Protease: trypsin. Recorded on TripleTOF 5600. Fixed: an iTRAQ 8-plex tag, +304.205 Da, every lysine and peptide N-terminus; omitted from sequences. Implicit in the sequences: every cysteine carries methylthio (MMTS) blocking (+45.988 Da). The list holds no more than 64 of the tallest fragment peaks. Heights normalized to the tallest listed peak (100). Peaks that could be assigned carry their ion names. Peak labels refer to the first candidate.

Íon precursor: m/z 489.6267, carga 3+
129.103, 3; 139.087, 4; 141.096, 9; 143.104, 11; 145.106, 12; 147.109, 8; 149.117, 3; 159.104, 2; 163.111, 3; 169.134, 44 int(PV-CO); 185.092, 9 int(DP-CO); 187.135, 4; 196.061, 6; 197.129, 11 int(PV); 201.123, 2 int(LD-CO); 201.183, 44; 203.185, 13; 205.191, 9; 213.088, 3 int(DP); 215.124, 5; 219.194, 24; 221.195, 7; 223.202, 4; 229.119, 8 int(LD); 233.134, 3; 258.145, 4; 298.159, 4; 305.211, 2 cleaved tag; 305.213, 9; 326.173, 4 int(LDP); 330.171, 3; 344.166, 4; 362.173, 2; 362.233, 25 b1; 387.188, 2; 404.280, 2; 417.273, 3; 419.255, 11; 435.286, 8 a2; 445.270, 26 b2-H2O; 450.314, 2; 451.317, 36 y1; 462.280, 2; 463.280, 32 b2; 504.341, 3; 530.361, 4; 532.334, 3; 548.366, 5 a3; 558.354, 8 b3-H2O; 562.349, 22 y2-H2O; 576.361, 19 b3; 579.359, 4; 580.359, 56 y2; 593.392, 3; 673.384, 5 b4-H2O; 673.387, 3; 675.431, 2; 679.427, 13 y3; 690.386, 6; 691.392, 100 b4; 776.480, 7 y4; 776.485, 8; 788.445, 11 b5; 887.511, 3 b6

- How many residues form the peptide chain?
  It contains 8 residues.

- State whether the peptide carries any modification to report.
  No.

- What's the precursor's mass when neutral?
  1465.858 Da, i.e. (m/z − 1.00728) × 3.

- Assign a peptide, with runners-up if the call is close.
  GTLDPVEK
Reliability: almost certain, 99%

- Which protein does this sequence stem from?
  Heat shock cognate 71 kDa protein (HSPA8, P11142), residues 312 to 319.